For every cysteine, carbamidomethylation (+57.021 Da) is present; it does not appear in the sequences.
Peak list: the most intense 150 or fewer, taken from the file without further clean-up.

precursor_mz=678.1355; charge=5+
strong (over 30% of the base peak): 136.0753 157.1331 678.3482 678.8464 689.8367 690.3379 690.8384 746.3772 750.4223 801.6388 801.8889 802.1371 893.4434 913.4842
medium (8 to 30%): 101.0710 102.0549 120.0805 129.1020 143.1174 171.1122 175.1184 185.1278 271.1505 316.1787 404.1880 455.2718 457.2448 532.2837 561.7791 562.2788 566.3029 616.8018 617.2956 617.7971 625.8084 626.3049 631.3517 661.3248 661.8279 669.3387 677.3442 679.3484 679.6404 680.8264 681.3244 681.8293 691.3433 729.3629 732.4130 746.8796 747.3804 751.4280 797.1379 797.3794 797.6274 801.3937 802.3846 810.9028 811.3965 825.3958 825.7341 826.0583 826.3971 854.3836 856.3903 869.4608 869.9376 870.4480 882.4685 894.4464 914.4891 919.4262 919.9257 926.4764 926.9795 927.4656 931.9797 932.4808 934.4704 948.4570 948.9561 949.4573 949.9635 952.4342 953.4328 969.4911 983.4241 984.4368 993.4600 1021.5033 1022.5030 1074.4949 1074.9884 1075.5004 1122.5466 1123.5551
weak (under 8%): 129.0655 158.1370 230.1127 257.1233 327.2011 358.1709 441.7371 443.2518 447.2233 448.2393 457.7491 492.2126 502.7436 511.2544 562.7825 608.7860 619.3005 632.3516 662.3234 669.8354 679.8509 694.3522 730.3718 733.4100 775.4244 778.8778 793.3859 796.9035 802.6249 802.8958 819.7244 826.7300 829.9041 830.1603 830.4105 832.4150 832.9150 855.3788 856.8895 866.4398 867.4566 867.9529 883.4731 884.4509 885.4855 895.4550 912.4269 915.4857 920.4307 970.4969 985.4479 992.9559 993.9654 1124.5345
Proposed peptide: ALNRPPTYPTKYFGCELGAQTQFDVKNDR (99%)
Modified residues: only the fixed ones
Formula: C150H228N42O46S
Monoisotopic mass: 3385.6514 Da
Matched intensity: 64%
Species: Homo sapiens
Precursor neutral mass: 3385.641 Da
What each peak is:
mz,ion
101.07,imm Q
102.05,imm E
120.08,imm F
129.07,internal-GA
136.08,imm Y
143.12,internal-LG-CO
157.13,a2+
158.14,a2+ isotope
171.11,internal-LG
175.12,y1+
185.13,b2+
230.11,internal-QT
257.12,internal-GAQ
271.15,internal-NR
316.18,y5++
327.20,internal-PTK
358.17,internal-QTQ
404.19,y3+
447.22,y7++
448.24,b8-H2O++
455.27,b4+
457.24,b8++
457.75,b8++ isotope
502.74,y8-NH3++
511.25,y8++
532.28,y4+
561.78,y9++
562.28,y9++ isotope
562.78,y9++ 2nd isotope
616.80,y10-H2O++
617.30,y10-NH3++
617.80,y10-NH3++ isotope
625.81,y10++
626.30,y10++ isotope
631.35,y5+
632.35,y5+ isotope
661.32,y11++
661.83,y11++ isotope
662.32,y11++ 2nd isotope
680.83,y12-H2O++
681.32,y12-NH3++
681.83,y12-NH3++ isotope
689.84,y12++
690.34,y12++ isotope
690.84,y12++ 2nd isotope
691.34,y12++ 3rd isotope
694.35,internal-PTKYFG
732.41,b7-H2O+
733.41,b7-H2O+ isotope
746.38,y6+
747.38,y6+ isotope
750.42,b7+
751.43,b7+ isotope
801.89,y14-H2O++
802.38,y14-H2O++ isotope
810.90,y14++
825.40,y21+++
825.73,y21+++ isotope
885.49,a8+
893.44,y7+
894.45,y7+ isotope
895.46,y7+ 2nd isotope
913.48,b8+
914.49,b8+ isotope
915.49,b8+ 2nd isotope
919.43,y16++
919.93,y16++ isotope
920.43,y16++ 2nd isotope
948.46,b16++
948.96,b16++ isotope
949.46,b16++ 2nd isotope
949.96,b16++ 3rd isotope
992.96,y17++
993.46,y17++ isotope
993.97,y17++ 2nd isotope
1021.50,y8+
1022.50,y8+ isotope
1074.49,y18++
1074.99,y18++ isotope
1122.55,y9+
1123.56,y9+ isotope
1124.53,b20-NH3++

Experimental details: Sample source (organism): Homo sapiens. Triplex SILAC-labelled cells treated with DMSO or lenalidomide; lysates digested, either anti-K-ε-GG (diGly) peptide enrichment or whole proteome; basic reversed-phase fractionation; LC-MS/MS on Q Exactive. Sample conditions: extract: whole proteome; method: triplex SILAC (light/medium/heavy), basic reversed-phase fractionation, Q Exactive; silac mix: light lenalidomide 1 uM, medium lenalidomide 10 uM, heavy DMSO; fraction: 15. Digestion was done with trypsin. Fragmentation | HCD.